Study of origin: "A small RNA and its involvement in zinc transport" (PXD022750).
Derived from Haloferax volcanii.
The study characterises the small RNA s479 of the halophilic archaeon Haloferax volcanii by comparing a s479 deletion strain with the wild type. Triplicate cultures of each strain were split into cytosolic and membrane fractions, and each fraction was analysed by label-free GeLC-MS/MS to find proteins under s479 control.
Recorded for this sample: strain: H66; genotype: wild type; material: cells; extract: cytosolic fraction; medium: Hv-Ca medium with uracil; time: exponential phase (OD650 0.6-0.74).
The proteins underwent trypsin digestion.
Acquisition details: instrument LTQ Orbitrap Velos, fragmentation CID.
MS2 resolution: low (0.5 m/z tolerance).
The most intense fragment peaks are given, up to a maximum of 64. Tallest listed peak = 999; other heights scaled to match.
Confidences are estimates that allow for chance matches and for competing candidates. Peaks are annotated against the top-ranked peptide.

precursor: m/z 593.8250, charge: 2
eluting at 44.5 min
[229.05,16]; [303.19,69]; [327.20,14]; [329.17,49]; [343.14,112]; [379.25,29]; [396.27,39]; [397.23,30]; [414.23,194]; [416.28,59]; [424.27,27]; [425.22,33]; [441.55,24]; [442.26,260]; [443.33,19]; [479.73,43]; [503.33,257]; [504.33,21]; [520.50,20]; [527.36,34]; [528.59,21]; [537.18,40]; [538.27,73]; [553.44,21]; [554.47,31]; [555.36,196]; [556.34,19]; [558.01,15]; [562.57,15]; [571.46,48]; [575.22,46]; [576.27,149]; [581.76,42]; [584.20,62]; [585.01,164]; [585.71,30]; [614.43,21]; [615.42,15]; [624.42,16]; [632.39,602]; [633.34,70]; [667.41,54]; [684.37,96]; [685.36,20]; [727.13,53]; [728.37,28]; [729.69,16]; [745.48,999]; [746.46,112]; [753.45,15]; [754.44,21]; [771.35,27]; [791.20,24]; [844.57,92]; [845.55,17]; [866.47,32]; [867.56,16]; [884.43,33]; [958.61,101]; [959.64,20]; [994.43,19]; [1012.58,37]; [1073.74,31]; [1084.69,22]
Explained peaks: y2 303.19; b3 343.14; a4 414.23; y3 416.28; b4-H2O 424.27; b4-NH3 425.22; b4 442.26; b4 isotope 443.33; y4 503.33; y4 isotope 504.33; a5 527.36; b5-NH3 538.27; b5 555.36; b5 isotope 556.34; parent-H2O 2+ 585.01; y5-H2O 614.43; y5 632.39; y5 isotope 633.34; b6-NH3 667.41; b6 684.37; b6 isotope 685.36; y6 745.48; y6 isotope 746.46; b7-H2O 753.45; b7-NH3 754.44; b7 771.35; y7 844.57; y7 isotope 845.55; b8-H2O 866.47; b8 884.43; y8 958.61; y8 isotope 959.64; b9 1012.58; y9 1073.74
Sequences that fit:
1) IDNVIESIQR [confident]
Share of listed intensity explained: 80%; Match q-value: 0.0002; Order taken from the database: none